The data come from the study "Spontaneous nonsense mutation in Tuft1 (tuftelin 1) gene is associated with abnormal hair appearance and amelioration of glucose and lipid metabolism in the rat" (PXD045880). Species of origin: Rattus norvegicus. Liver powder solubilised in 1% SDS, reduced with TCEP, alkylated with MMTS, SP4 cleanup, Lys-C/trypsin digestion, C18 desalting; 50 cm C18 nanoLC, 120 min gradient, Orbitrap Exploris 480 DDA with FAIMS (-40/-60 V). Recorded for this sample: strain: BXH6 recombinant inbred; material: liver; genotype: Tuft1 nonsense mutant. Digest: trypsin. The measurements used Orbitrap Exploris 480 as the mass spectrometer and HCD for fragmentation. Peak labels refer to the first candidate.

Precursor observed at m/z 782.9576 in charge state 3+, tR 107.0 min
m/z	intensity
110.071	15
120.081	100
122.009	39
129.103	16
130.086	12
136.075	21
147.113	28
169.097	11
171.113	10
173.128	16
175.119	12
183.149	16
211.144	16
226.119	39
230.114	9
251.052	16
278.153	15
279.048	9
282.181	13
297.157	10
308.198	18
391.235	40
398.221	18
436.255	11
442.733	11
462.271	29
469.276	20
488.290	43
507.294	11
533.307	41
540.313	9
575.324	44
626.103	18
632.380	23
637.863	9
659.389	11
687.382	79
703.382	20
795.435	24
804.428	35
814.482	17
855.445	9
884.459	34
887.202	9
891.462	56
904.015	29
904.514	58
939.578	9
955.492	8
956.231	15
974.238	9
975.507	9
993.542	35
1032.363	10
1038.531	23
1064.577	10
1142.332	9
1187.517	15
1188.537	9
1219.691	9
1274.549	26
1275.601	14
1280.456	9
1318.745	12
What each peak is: 120.08 -> imm. F; 129.10 -> y1-H2O+; 130.09 -> y1-NH3+; 147.11 -> y1+; 251.05 -> a2+; 278.15 -> y2+; 279.05 -> b2+; 391.24 -> y3+; 488.29 -> y4+; 575.32 -> y5+; 626.10 -> b5-H2O+; 703.38 -> y6+; 804.43 -> y7+; 887.20 -> b7+; 891.46 -> y8+; 956.23 -> b8-H2O+; 974.24 -> b8+; 1038.53 -> y9+; 1142.33 -> b10-H2O+; 1187.52 -> y10+; 1274.55 -> y11+
First choice: EC[Methylthio]C[Methylthio]DTQDSVSC[Methylthio]FSTQSPLMK - 0.99
Mods: methylthio (MMTS) blocking on C2, methylthio (MMTS) blocking on C3 and methylthio (MMTS) blocking on C11 | Mass error: +1.5 ppm | Explained intensity: 40% | Cleavages seen: 14 of 19 | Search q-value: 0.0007 | Protein: Vitamin D-binding protein (Gc, P04276) | Protein positions: 374-393 | Neutral mass: 2345.851 Da | Order not fixed by the main ion series: E1-C2, C3-D7